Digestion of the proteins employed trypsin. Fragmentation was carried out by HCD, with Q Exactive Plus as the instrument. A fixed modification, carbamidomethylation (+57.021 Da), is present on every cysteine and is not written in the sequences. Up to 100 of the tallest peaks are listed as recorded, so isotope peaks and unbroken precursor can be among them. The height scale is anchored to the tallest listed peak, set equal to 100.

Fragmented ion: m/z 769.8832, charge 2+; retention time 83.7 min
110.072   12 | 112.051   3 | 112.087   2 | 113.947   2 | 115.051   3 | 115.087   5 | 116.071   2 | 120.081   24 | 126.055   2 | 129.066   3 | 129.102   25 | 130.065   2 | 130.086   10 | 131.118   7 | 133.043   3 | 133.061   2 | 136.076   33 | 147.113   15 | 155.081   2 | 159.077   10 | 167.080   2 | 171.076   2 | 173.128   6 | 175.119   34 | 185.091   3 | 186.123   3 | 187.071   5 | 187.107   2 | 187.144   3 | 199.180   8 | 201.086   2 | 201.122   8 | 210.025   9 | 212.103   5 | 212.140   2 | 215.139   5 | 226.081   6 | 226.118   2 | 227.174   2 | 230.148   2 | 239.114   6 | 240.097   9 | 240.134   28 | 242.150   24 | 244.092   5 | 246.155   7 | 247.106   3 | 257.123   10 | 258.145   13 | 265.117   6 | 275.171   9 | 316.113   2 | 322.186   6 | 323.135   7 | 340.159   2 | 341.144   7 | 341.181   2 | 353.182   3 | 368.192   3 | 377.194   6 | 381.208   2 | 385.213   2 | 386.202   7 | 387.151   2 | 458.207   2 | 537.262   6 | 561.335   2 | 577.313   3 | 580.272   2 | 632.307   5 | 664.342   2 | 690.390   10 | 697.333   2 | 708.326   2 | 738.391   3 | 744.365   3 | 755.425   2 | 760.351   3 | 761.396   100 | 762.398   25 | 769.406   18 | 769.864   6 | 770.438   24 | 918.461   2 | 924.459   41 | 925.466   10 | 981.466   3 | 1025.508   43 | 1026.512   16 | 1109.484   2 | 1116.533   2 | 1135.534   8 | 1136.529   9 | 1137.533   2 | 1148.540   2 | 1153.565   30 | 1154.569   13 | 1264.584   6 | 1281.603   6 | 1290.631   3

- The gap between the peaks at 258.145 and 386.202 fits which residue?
  The separation is 128.057, consistent with glutamine (Q) at residue mass 128.059.

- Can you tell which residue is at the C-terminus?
  Arginine, R.

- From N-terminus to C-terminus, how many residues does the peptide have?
  It contains 14 residues.

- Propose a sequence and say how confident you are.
  #1 GSLQQTYPSSLMAR - 0.99

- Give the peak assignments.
  imm(R-NH3) 112.09
imm(Y) 136.08
internal-PS-H2O 167.08
internal-SL-CO 173.13
y1 175.12
internal-PS 185.09
internal-SL 201.12
a3 230.15
b3-H2O 240.13
internal-LQ 242.15
y2 246.16
internal-TY-H2O 247.11
internal-QQ 257.12
b3 258.15
internal-TY 265.12
b4-H2O 368.19
y3 377.19
y7++ 381.21
b4 386.20
y5 577.31
y11-H2O++ 632.31
y6 664.34
y7-NH3 744.37
b7-H2O 760.35
y7 761.40
y7 M+1 762.40
y8 924.46
y8 M+1 925.47
y9 1025.51
y9 M+1 1026.51
y10-NH3 1136.53
y10-NH3 M+1 1137.53
y10 1153.57
y10 M+1 1154.57
y11-NH3 1264.58
y11 1281.60

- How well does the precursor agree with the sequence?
  Calc. m/z 769.8852, error -2.6 ppm.